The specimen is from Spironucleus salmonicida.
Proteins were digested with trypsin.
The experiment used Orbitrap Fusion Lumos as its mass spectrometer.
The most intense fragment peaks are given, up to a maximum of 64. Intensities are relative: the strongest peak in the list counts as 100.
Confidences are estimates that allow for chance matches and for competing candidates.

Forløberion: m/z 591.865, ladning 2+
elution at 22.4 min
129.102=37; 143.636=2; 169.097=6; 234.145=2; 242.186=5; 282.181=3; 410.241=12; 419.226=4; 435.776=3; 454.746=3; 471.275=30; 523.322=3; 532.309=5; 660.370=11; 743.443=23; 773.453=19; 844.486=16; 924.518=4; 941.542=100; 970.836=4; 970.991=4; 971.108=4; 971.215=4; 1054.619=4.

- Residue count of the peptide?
  11 residues long.

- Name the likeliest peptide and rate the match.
  1. KIPALQIANSK, 0.99

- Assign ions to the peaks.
  y(2) = 234.145, y(4) = 419.226, y(5) = 532.309, y(6) = 660.370, y(7) = 773.453, y(8) = 844.486, y(9) = 941.542, y(9)^2 = 471.275, y(10) = 1054.619, b(2) = 242.186, y(1)-H2O = 129.102, y(9)-NH3 = 924.518, internal PA = 169.097, internal IPA = 282.181, internal PALQ = 410.241, internal PALQI = 523.322

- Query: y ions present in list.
  y2, y4, y5, y6, y7, y8, y9 and y10.

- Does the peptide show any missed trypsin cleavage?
  1, after K1.

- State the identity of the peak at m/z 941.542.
  That's y(9) at m/z 941.542, in other words the last 9 residues (PALQIANSK), charge 1+.

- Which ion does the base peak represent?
  Assignment for m/z 941.542: y(9), i.e. the last 9 residues (PALQIANSK), charge 1+.